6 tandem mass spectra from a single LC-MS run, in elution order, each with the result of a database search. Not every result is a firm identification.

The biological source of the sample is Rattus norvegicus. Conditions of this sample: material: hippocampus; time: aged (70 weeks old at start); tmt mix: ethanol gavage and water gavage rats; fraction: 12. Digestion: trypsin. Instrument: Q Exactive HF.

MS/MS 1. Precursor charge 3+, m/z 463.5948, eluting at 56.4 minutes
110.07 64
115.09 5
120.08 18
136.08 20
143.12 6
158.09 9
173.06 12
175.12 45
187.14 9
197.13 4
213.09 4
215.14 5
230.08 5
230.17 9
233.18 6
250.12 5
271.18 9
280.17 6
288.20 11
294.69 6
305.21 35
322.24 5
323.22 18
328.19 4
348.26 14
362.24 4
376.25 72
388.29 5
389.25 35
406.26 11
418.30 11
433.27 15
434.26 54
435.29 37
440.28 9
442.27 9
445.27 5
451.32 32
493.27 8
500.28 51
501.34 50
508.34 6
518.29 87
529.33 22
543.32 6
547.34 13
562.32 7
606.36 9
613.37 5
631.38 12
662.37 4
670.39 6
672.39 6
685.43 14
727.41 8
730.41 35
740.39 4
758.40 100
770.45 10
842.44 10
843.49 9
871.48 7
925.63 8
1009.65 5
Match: not identified
Observed mass: 1387.763 Da

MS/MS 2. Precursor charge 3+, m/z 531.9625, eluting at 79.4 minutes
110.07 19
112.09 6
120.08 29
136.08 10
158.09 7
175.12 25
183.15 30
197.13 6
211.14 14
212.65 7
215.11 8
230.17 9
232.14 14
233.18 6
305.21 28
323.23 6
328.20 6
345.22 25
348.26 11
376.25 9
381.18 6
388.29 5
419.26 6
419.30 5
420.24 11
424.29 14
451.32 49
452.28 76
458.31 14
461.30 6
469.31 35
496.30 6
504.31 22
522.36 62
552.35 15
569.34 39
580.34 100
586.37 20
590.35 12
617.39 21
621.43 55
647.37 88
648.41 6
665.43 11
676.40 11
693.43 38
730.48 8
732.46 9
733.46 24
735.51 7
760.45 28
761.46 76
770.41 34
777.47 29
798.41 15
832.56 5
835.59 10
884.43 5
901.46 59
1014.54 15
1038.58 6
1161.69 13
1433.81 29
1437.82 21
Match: [TMTpro]-FQIMS[Dehydrated]DQIIGR
ID confidence: toss-up, 45%
Other candidates: [TMTpro]-FQIMSD[Dehydrated]QIIGR - toss-up, 40%
Localization is not certain.
Observed mass: 1592.866 Da
Annotation (best match):
* 112.09 = imm R-NH3
* 120.08 = imm F
* 158.09 = y1-NH3
* 175.12 = y1
* 215.11 = y2-NH3
* 232.14 = y2
* 305.21 = whole tag
* 328.20 = y3-NH3
* 345.22 = y3
* 424.29 = a1
* 452.28 = b1
* 458.31 = y4
* 552.35 = a2
* 569.34 = y5-NH3
* 580.34 = b2
* 586.37 = y5
* 665.43 = a3
* 676.40 = b3-NH3
* 693.43 = b3
* 770.41 = y7
* 884.43 = y8-NH3
* 901.46 = y8
* 1014.54 = y9

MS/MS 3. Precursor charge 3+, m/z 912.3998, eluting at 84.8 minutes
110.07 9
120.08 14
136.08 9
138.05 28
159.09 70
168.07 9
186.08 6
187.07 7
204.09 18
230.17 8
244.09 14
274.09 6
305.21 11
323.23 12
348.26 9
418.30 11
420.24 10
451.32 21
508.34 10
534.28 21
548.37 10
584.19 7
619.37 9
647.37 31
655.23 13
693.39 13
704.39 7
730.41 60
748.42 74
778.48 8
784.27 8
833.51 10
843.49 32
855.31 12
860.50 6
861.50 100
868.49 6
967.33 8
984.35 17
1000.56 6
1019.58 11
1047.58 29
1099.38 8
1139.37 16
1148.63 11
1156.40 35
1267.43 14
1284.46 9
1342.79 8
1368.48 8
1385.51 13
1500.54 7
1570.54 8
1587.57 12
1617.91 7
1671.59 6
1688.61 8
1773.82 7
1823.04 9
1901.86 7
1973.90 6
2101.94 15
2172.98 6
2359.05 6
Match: [TMTpro]-DNLTLWTSDTQGDEAEAGEGGEN, carrying a sodium ion in place of a proton (+21.982 Da) at an undetermined site
ID confidence: very likely, 90%
Other candidates: none
Observed mass: 2734.178 Da
Annotation:
* 159.09 = imm W
* 187.07 = int(GE)
* 244.09 = int(GEG)
* 305.21 = whole tag
* 420.24 = b1
* 534.28 = b2
* 584.19 = y6
* 619.37 = a3
* 647.37 = b3
* 655.23 = y7
* 730.41 = b4-H2O
* 748.42 = b4
* 784.27 = y8
* 833.51 = a5
* 843.49 = b5-H2O
* 855.31 = y9
* 861.50 = b5
* 967.33 = y10-NH3
* 984.35 = y10
* 1019.58 = a6
* 1047.58 = b6
* 1099.38 = y11
* 1139.37 = y12-NH3
* 1148.63 = b7
* 1156.40 = y12
* 1267.43 = y13-NH3
* 1284.46 = y13
* 1368.48 = y14-NH3
* 1385.51 = y14
* 1500.54 = y15
* 1570.54 = y16-NH3
* 1587.57 = y16
* 1671.59 = y17-NH3
* 1688.61 = y17

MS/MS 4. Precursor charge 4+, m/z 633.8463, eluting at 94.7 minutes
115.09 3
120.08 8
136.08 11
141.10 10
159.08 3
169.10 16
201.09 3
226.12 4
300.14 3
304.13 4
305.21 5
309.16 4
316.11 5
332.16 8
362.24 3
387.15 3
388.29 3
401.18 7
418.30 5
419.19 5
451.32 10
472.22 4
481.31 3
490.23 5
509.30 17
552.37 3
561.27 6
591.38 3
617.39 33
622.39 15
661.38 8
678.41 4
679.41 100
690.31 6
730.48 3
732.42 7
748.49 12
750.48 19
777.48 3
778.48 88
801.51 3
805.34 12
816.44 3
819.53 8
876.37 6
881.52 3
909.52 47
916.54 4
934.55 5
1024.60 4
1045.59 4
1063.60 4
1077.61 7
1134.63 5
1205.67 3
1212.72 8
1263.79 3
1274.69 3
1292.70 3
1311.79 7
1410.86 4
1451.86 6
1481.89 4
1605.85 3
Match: [TMTpro]-GFLGVMPAYSAAEDALT[Dehydrated]TK[TMTpro]
ID confidence: very likely, 85%
Other candidates: none
Share of listed intensity explained: 80%
Backbone bonds with an ion: 16 of 18
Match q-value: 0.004
Observed mass: 2531.356 Da
Annotation:
* 120.08 = imm F
* 136.08 = imm Y
* 141.10 = int(PA-CO)
* 159.08 = int(SA)
* 169.10 = int(PA)
* 201.09 = int(AE)
* 300.14 = int(MPA)
* 305.21 = whole tag
* 316.11 = int(AED)
* 332.16 = int(PAY)
* 362.24 = b1
* 387.15 = int(AAED)
* 419.19 = int(PAYS)
* 451.32 = y1
* 481.31 = a2
* 490.23 = int(PAYSA)
* 509.30 = b2
* 552.37 = y2
* 561.27 = int(PAYSAA)
* 617.39 = y3-H2O
* 622.39 = b3
* 679.41 = b4
* 730.48 = y4-H2O
* 748.49 = y4
* 750.48 = a5
* 778.48 = b5
* 801.51 = y5-H2O
* 819.53 = y5
* 881.52 = a6
* 909.52 = b6
* 916.54 = y6-H2O
* 934.55 = y6
* 1045.59 = y7-H2O
* 1063.60 = y7
* 1077.61 = b8
* 1134.63 = y8
* 1205.67 = y9
* 1274.69 = y10-H2O
* 1292.70 = y10
* 1605.85 = y13-H2O

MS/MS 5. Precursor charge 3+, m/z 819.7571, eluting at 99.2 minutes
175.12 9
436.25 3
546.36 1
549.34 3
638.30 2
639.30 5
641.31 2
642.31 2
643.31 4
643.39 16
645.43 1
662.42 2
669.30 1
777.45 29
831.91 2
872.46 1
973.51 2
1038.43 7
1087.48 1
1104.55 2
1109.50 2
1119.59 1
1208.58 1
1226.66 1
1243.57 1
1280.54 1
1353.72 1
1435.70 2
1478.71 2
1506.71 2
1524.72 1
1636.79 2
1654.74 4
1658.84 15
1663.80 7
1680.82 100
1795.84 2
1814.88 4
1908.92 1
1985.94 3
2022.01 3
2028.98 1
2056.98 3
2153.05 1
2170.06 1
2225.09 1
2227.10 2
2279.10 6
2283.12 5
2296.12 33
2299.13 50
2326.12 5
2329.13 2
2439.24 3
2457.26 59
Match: not identified
Observed mass: 2456.249 Da

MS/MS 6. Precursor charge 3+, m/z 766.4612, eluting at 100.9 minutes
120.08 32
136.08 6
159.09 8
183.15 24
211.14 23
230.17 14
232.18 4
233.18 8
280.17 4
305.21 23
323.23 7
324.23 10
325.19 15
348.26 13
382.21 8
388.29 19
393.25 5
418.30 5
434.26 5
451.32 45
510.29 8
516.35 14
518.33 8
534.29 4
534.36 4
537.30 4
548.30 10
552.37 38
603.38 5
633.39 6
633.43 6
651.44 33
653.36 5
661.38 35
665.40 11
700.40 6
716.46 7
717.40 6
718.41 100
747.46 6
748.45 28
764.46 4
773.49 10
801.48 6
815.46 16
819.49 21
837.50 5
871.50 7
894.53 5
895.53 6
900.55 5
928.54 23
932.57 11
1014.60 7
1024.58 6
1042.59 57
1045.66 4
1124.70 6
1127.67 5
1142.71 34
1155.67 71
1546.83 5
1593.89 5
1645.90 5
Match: [TMTpro]-EGGLGPLNIPLLAD[Dehydrated]VTK[TMTpro]
ID confidence: very likely, 90%
Other candidates: none
Share of listed intensity explained: 73%
Backbone bonds with an ion: 15 of 16
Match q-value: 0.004
Observed mass: 2296.362 Da
Annotation:
* 183.15 = int(PL-CO)
* 211.14 = int(PL)
* 305.21 = whole tag
* 324.23 = int(IPL)
* 325.19 = int(PLN)
* 382.21 = int(GPLN)
* 434.26 = b1
* 451.32 = y1
* 534.36 = y2-H2O
* 548.30 = b3
* 552.37 = y2
* 633.39 = a4
* 633.43 = y3-H2O
* 651.44 = y3
* 661.38 = b4
* 700.40 = b5-H2O
* 718.41 = b5
* 748.45 = y4
* 801.48 = y5-H2O
* 815.46 = b6
* 819.49 = y5
* 900.55 = a7
* 928.54 = b7
* 932.57 = y6
* 1014.60 = a8
* 1024.58 = b8-H2O
* 1042.59 = b8
* 1045.66 = y7
* 1124.70 = y8-H2O
* 1127.67 = a9
* 1142.71 = y8
* 1155.67 = b9